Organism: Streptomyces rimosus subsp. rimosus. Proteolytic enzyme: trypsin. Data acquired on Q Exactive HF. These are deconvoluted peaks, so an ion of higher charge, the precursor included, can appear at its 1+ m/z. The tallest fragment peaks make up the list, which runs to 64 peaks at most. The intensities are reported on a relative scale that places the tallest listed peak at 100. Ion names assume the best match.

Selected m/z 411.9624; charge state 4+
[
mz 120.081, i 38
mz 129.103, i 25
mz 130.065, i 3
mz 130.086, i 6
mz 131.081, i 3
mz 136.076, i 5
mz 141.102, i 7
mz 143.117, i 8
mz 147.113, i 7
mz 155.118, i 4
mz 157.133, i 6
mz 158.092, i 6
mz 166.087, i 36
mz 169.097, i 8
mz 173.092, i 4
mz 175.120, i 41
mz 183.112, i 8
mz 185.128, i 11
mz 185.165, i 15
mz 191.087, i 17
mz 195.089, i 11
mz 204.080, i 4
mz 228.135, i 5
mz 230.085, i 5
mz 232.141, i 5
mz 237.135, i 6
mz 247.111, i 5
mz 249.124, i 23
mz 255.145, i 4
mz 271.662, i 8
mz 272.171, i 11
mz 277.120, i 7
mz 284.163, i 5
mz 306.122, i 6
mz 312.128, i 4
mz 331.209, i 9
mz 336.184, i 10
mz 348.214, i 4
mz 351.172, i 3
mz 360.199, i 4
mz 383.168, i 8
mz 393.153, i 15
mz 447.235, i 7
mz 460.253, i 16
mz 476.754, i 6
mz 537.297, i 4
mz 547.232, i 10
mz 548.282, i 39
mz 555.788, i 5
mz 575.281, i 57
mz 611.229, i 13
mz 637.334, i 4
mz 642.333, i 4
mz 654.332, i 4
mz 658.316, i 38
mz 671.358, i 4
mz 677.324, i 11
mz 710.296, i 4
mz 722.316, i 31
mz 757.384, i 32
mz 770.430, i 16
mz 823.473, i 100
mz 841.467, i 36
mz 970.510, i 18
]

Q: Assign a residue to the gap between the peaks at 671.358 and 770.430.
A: Observed difference: 99.072. Matching residue: valine (V). Residue mass: 99.068.

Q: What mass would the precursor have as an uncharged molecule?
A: 1643.820 Da, i.e. (m/z − 1.00728) × 4.

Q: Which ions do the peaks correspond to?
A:
- 158.092: y1-NH3
- 173.092: b3²⁺
- 175.120: y1
- 255.145: y2-NH3
- 271.662: y5²⁺
- 272.171: y2
- 336.184: y6²⁺
- 476.754: y9-H2O²⁺
- 555.788: y11-H2O²⁺
- 654.332: y6-NH3
- 671.358: y6
- 770.430: y7
- 841.467: y8
- 970.510: y9

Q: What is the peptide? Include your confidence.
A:
  KSEATGTEAVEGGRPR, 99%

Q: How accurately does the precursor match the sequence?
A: The m/z calculates to 411.9630, so the error is -1.3 ppm.